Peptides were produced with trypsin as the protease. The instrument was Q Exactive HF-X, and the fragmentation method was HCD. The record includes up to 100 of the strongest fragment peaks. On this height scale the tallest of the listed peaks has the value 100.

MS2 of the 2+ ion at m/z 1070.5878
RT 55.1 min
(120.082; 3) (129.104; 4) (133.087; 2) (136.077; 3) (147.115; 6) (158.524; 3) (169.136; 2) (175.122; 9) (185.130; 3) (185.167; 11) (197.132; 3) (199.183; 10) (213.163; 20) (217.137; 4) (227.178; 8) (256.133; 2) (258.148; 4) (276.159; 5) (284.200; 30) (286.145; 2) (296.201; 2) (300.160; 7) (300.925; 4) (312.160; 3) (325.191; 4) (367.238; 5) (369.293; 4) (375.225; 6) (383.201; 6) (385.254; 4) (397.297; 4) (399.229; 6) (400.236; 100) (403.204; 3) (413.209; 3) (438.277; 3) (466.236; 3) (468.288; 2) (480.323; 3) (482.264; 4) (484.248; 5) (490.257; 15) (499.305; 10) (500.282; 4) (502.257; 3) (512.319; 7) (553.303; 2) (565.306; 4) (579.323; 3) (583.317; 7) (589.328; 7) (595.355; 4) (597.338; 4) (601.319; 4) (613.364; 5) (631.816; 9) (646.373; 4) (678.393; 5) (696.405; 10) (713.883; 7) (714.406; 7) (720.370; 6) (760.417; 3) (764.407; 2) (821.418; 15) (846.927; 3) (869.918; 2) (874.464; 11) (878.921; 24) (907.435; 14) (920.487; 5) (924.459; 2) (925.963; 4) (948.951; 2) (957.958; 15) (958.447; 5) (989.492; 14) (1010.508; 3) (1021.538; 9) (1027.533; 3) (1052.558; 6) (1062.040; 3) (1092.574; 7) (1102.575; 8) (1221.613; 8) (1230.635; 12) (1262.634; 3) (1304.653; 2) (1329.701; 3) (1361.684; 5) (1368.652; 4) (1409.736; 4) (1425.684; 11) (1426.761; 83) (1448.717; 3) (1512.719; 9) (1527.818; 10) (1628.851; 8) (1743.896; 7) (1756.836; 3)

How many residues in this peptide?
A total of 19 residues.

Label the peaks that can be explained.
400.236  y3
1426.761  y12
284.200  b3
213.163  b2
989.492  y8
1230.635  y10
185.167  a2
874.464  y7
696.405  b7-H2O
1527.818  y13
499.305  y4
175.122  y1
1628.851  y14
1102.575  y9
512.319  b5
1743.896  y15
714.406  b7
300.160  int ALD
713.883  y12++
399.229  int VALD
920.487  y16-NH3++
613.364  b6
325.191  int PVQ
646.373  y5
1409.736  y12-NH3
595.355  b6-H2O
760.417  y6
1329.701  y11
185.130  int AL
120.082  imm F
438.277  int PVQI
197.132  int PV
169.136  int PV-CO
764.407  y13++
553.303  int PVQID

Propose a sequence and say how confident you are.
IVALDTTPVQIDNNFVPQR
Confidence in the match: 99%
Close rivals: none

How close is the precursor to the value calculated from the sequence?
Computed m/z 1070.5735, giving +13.4 ppm error.

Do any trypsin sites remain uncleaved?
The peptide contains none.

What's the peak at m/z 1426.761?
mz=1426.761; ion=y12; description=the last 12 residues (PVQIDNNFVPQR), charge 1+